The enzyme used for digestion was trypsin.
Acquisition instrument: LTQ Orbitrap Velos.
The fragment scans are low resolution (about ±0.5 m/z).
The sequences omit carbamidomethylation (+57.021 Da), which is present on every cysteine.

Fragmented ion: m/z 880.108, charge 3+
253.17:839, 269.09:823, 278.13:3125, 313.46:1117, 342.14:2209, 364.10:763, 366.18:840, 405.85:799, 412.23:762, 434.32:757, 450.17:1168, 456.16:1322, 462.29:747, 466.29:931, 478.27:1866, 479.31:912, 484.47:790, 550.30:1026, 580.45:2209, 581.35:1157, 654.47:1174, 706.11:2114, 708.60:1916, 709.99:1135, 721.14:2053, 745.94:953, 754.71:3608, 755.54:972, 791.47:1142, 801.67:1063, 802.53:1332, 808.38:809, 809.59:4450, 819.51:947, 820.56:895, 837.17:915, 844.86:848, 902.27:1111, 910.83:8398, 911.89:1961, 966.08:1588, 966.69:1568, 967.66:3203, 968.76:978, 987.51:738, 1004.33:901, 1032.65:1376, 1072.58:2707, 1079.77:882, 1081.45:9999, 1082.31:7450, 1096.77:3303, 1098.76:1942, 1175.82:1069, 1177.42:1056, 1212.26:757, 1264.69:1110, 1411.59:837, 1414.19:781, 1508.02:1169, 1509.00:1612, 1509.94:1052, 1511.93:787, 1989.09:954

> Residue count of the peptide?
23 residues.

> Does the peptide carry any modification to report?
No reportable modification.

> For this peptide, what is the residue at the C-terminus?
Residue: arginine (R).

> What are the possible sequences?
1) ISYNPDEPSKPSNIESATKNYKR (prob. 99%)

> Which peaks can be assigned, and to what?
466.29 (y3 +YKR); 580.45 (y4 +N); 708.60 (y5 +K); 809.59 (y6 +T); 967.66 (y8 +SA); 484.47 (y8(2+)); 1096.77 (y9 +E); 706.11 (y12(2+) +SNI); 1508.02 (y13 +P); 754.71 (y13(2+)); 910.83 (y16(2+) +PSK); 1032.65 (y18(2+) +DE); 1081.45 (y19(2+) +P); 364.10 (b3 +ISY); 478.27 (b4 +N); 819.51 (b7 +PDE); 1079.77 (y9-17); 802.53 (b7-17); 791.47 (y6-18 or a7); 966.08 (b18(2+) or y17-18(2+)); 968.76 (y8 iso1)